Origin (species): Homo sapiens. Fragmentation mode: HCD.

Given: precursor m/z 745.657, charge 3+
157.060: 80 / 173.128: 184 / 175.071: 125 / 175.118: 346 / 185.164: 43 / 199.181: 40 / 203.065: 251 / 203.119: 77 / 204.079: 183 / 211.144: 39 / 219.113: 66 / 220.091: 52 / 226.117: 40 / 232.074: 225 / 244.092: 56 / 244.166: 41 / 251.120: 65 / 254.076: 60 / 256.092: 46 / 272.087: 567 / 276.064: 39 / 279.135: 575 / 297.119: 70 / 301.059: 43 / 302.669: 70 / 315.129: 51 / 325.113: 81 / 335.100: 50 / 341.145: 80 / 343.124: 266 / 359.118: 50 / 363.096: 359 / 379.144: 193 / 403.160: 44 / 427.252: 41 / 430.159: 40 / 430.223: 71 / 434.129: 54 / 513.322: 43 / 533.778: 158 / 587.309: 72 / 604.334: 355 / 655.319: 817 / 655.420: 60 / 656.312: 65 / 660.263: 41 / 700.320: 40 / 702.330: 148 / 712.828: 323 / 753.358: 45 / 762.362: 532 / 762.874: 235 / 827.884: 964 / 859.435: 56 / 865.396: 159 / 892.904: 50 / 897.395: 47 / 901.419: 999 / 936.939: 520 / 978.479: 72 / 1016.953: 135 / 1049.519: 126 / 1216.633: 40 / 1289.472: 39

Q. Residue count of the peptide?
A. Peptide length = 18 residues.

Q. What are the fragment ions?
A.
175.12  y1
604.33  y4
302.67  y4++
533.78  y8++
655.32  y10++
712.83  y11++
762.36  y12++
827.88  y13++
901.42  y14++
936.94  y15++
1016.95  y16++
203.07  b2
363.10  b3
434.13  b4
587.31  y4-NH3
702.33  y5-NH3
865.40  y6-NH3
978.48  y7-NH3
1049.52  y8-NH3
753.36  y12-H2O++
892.90  y14-NH3++
175.07  a2
335.10  a3
204.08  C[Carbamidomethyl]A-CO internal
219.11  AF internal
232.07  C[Carbamidomethyl]A internal
244.09  NE internal
276.06  DC[Carbamidomethyl] internal
297.12  NEA-H2O internal
315.13  NEA internal
359.12  DNE internal
379.14  C[Carbamidomethyl]AF internal
430.22  IC[Carbamidomethyl]R internal

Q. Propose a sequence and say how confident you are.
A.
1) SDC[Carbamidomethyl]AFMVDNEAIYDIC[Carbamidomethyl]RR | near certain, 99%